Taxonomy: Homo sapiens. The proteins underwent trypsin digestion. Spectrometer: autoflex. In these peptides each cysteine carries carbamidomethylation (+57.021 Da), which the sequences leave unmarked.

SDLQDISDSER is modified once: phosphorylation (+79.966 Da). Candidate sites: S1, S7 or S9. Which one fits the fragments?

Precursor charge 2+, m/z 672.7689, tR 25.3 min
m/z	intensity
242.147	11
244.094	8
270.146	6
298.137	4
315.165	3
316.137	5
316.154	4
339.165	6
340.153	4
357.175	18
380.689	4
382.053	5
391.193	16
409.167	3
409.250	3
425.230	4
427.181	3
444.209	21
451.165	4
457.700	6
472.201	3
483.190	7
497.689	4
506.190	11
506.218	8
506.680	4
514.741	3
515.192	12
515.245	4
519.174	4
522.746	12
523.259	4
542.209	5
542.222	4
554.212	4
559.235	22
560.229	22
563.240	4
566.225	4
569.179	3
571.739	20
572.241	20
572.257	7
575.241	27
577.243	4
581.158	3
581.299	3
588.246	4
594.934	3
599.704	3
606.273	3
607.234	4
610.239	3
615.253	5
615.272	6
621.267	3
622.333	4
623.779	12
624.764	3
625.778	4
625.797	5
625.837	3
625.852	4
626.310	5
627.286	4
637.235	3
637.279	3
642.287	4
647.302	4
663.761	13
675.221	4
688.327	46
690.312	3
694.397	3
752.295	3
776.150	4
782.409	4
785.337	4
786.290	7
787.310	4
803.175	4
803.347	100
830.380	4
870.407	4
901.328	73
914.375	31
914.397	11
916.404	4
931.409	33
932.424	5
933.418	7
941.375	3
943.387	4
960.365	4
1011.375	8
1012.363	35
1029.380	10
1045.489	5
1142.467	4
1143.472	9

For y3 at 391.193 and y4 at 506.218, S7 gives a match and placement on S9 gives none. The evidence from b4 at 444.209, b5 at 559.235 and y7 at 901.328 fits S7 and not S1. S7 carries the modification: SDLQDIS(+79.97)DSER.

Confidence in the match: 99%
Fragment annotation:
242.147 → int LQ
244.094 → int QD
298.137 → b3-H2O
316.154 → b3
357.175 → int DLQ
391.193 → y3
427.181 → b4-NH3
444.209 → b4
451.165 → y7^2
472.201 → int DLQD
506.190 → y8-H2O^2
506.218 → y4
506.680 → y8-NH3^2
515.192 → y8^2
522.746 → y9-H3PO4^2
542.209 → b5-NH3
559.235 → b5
571.739 → y9^2
572.241 → y9^2 13C
575.241 → y5-H3PO4
623.779 → precursor-H3PO4^2
663.761 → precursor-H2O^2
688.327 → y6-H3PO4
786.290 → y6
803.347 → y7-H3PO4
901.328 → y7
931.409 → y8-H3PO4
943.387 → b9-H3PO4
1011.375 → y8-H2O
1012.363 → y8-NH3
1029.380 → y8
1142.467 → y9